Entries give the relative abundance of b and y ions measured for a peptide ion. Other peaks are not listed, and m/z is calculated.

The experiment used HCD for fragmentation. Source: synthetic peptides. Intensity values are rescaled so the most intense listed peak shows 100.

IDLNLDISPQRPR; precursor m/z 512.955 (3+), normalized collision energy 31
(175.12 29) = y1; (229.12 58) = b2; (272.17 9) = y2
(327.20 4) = y5++; (342.20 8) = b3; (370.71 12) = y6++
(427.25 80) = y7++; (456.25 4) = b4; (484.77 41) = y8++
(541.31 37) = y9++; (569.33 5) = b5; (598.33 66) = y10++
(653.38 6) = y5; (654.87 95) = y11++; (681.87 1) = b12++
(684.36 1) = b6; (712.39 100) = y12++; (740.42 4) = y6
(797.44 1) = b7; (853.50 1) = y7; (968.53 2) = y8
(1081.61 1) = y9

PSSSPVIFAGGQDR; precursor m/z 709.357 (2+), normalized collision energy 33
(175.12 17) = y1; (185.09 41) = b2; (272.12 9) = b3
(359.16 13) = b4; (418.20 2) = y3; (456.21 4) = b5
(475.23 4) = y4; (530.28 6) = y10++; (532.25 17) = y5
(555.28 8) = b6; (603.28 27) = y6; (668.36 3) = b7
(750.35 57) = y7; (815.43 2) = b8; (863.44 44) = y8
(886.47 1) = b9; (962.51 19) = y9; (1059.56 100) = y10
(1233.62 53) = y12; (1243.60 2) = b13; (1320.65 24) = y13

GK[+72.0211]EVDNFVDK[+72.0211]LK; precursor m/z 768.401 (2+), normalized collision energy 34
(147.11 20) = y1; (258.14 100) = b2; (260.20 13) = y2
(358.17 4) = b6++; (387.19 64) = b3; (460.31 25) = y3
(486.26 3) = b4; (575.34 48) = y4; (674.41 28) = y5
(821.48 21) = y6; (935.52 29) = y7; (1050.55 64) = y8
(1149.61 51) = y9; (1278.66 47) = y10

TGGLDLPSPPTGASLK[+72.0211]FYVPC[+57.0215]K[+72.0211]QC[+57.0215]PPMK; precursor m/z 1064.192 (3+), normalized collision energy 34
(147.11 4) = y1; (216.10 1) = b3; (329.18 2) = b4
(557.29 4) = b6; (654.35 100) = b7; (1036.53 12) = b11
(1164.59 2) = b13; (1251.62 2) = b14; (1280.14 2) = b23++

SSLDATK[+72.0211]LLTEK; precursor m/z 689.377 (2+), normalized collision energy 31
(147.11 60) = y1; (175.07 90) = b2; (276.16 29) = y2
(377.20 100) = y3; (402.25 14) = y6++; (403.18 43) = b4
(452.77 3) = y7++; (474.22 16) = b5; (488.29 1) = y8++
(490.29 65) = y4; (551.80 2) = b10++; (575.27 3) = b6
(603.37 69) = y5; (803.49 47) = y6; (904.53 85) = y7
(975.57 76) = y8; (1001.55 2) = b9; (1090.60 79) = y9
(1203.68 20) = y10; (1231.64 2) = b11

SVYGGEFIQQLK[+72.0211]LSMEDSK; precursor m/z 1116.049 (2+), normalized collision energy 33
(147.11 20) = y1; (187.11 22) = b2; (234.14 28) = y2
(349.17 27) = y3; (478.21 28) = y4; (609.25 32) = y5
(696.29 100) = y6; (740.33 9) = b7; (809.37 68) = y7
(853.41 8) = b8; (1009.49 61) = y8; (1109.53 7) = b10
(1122.57 27) = y9; (1250.63 19) = y10; (1378.69 35) = y11
(1491.77 22) = y12; (1638.84 12) = y13

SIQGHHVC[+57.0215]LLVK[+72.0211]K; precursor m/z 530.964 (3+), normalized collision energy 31
(147.11 100) = y1; (201.12 98) = b2; (223.65 1) = y3++
(280.19 5) = y4++; (329.18 29) = b3; (330.66 6) = b6++
(347.23 72) = y2; (380.20 13) = b7++; (446.30 21) = y3
(516.76 32) = b9++; (523.26 20) = b5; (559.38 20) = y4
(631.86 33) = y10++; (660.32 22) = b6; (672.47 17) = y5
(832.50 1) = y6; (1262.70 1) = y10

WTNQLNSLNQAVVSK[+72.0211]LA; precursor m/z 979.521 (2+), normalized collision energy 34
(203.14 55) = y2; (288.13 48) = b2; (402.18 33) = b3
(403.26 71) = y3; (530.24 100) = b4; (589.36 23) = y5
(643.32 99) = b5; (688.42 30) = y6; (757.36 86) = b6
(844.39 34) = b7; (957.48 26) = b8; (1071.52 52) = b9
(1199.58 36) = b10; (1270.62 100) = b11; (1369.69 44) = b12
(1468.75 39) = b13

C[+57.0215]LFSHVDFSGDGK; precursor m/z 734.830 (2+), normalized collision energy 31
(147.11 100) = y1; (204.13 99) = y2; (274.12 78) = b2
(319.16 13) = y3; (376.18 29) = y4; (421.19 32) = b3
(430.19 7) = b7++; (463.21 43) = y5; (481.22 7) = y9++
(508.22 33) = b4; (524.74 11) = y10++; (598.27 36) = y11++
(610.28 30) = y6; (654.81 2) = y12++; (725.31 22) = y7
(824.38 29) = y8; (859.38 5) = b7; (961.44 45) = y9
(1006.45 5) = b8; (1048.47 49) = y10; (1150.50 10) = b10
(1195.54 30) = y11; (1265.53 19) = b11; (1308.62 6) = y12
(1322.55 7) = b12

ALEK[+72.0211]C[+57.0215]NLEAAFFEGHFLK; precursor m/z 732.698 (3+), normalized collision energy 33
(147.11 47) = y1; (185.13 83) = b2; (260.20 13) = y2
(314.17 17) = b3; (407.27 22) = y3; (512.77 22) = y8++
(514.29 13) = b4; (544.32 28) = y4; (601.35 47) = y5
(730.39 60) = y6; (877.46 100) = y7; (1024.53 85) = y8
(1095.56 76) = y9; (1166.60 76) = y10; (1295.64 47) = y11

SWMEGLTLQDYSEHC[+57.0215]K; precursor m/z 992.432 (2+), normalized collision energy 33
(147.11 10) = y1; (274.12 100) = b2; (307.14 23) = y2
(405.16 14) = b3; (444.20 36) = y3; (534.20 3) = b4
(573.24 9) = y4; (591.22 4) = b5; (660.28 24) = y5
(704.31 3) = b6; (725.84 4) = y12++; (823.34 38) = y6
(938.37 27) = y7; (1066.43 26) = y8; (1161.52 3) = b10
(1179.51 38) = y9; (1280.56 52) = y10; (1393.64 13) = y11
(1450.66 38) = y12; (1579.71 16) = y13; (1710.75 14) = y14

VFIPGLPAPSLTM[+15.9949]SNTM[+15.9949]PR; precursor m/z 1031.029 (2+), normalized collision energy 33
(175.12 35) = y1; (247.14 91) = b2; (272.17 25) = y2
(514.30 85) = b5; (627.39 29) = b6; (633.79 100) = y11++
(634.30 44) = y5; (717.84 37) = y13++; (851.42 20) = y16++
(868.37 17) = y7; (1266.58 38) = y11; (1434.67 83) = y13
(1701.83 20) = y16

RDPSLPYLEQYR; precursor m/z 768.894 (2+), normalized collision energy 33
(175.12 76) = y1; (272.14 97) = b2; (338.18 60) = y2
(466.24 9) = y3; (569.30 21) = b5; (708.37 7) = y5
(942.50 6) = b8; (968.48 49) = y7; (1071.55 18) = b9
(1199.61 8) = b10; (1265.65 100) = y10; (1362.67 7) = b11
(1380.68 9) = y11